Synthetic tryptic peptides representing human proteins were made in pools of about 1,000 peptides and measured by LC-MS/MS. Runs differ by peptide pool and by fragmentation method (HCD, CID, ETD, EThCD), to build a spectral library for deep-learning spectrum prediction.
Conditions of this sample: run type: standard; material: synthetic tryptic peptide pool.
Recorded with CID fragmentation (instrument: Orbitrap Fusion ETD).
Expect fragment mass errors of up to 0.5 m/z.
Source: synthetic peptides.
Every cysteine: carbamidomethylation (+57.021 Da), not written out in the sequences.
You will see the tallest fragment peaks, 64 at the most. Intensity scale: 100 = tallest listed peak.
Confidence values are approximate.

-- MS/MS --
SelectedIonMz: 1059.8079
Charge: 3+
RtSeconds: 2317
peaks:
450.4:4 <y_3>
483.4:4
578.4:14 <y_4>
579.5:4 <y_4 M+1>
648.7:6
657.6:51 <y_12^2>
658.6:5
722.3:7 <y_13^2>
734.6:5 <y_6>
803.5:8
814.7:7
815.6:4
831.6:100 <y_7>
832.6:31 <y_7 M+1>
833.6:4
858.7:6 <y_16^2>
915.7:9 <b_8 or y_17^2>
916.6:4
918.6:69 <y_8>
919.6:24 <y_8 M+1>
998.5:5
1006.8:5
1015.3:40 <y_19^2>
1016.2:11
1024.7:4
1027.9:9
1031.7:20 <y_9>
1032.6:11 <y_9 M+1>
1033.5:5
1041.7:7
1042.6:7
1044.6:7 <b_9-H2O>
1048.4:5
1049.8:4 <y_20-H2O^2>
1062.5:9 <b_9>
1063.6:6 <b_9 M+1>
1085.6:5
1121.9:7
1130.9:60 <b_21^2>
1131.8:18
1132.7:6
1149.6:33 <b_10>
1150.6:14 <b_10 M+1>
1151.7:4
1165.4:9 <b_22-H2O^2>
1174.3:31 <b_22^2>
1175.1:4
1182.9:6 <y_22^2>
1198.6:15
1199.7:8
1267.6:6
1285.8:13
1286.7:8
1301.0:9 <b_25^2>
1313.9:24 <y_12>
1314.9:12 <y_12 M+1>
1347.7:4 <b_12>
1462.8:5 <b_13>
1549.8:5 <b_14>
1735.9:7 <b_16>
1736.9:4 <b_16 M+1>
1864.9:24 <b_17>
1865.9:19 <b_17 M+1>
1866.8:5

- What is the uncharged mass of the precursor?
  The neutral mass is 3176.402 Da, from (m/z − 1.00728) × 3.

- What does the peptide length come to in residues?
  A total of 29 residues.

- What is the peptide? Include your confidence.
  1. DPPQECSTFSPTDSGEEPGQLSPGVQFQR (99%)

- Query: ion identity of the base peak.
  The annotation at m/z 831.6 is y_7, which stands for the last 7 residues (PGVQFQR), charge 1+.